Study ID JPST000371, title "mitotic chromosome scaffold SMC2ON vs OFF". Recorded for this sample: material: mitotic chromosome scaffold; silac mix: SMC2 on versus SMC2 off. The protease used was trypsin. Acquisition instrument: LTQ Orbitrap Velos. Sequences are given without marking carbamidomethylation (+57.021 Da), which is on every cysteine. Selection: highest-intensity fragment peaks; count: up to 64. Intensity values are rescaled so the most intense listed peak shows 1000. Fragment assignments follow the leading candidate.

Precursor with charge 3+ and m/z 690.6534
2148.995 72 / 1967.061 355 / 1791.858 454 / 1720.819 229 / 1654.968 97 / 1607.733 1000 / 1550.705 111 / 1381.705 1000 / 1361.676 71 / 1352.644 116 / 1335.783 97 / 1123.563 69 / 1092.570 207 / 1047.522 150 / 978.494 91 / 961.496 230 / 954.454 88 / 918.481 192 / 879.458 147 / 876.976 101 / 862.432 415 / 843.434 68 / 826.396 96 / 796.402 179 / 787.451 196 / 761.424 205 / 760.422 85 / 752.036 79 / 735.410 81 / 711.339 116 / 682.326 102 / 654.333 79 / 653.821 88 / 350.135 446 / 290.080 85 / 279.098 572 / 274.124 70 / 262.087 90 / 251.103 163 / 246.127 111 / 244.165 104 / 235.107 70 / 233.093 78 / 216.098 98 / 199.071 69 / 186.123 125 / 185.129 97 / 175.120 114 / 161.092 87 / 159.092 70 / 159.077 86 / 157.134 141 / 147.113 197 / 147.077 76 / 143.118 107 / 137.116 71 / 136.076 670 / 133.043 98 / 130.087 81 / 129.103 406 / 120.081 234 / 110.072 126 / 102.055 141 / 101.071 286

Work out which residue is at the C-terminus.
That is lysine (K).

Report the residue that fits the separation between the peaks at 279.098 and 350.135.
They sit 71.037 apart, and that matches alanine (A) (residue mass 71.037).

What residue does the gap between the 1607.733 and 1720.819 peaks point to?
The gap comes to 113.086. The residue that fits is leucine or isoleucine (L/I), residue mass 113.084.

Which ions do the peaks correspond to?
147.113 = y1 +K; 918.481 = y8; 1047.522 = y9 +E; 653.821 = y12++ +TSA; 711.339 = y13++ +D; 1550.705 = y14 +E; 1607.733 = y15 +G; 1720.819 = y16 +L; 1791.858 = y17 +A; 279.098 = b2 +YD; 350.135 = b3 +A; 129.103 = y1-H2O; 130.087 = y1-NH3; 251.103 = a2; 102.055 = imm E; 136.076 = imm Y

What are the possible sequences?
YDALGEDTSAEMGAENRLK (almost certain)

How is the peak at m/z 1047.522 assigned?
The m/z 1047.522 peak is y9, meaning the last 9 residues (EMGAENRLK), charge 1+.

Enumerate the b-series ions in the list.
b2 and b3.

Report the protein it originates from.
Nucleolar protein 58 (NOP58, A0A8V1A6A3), residues 378 to 396.

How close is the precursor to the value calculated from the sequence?
Since the calculated m/z is 690.6530, the error works out to +0.6 ppm.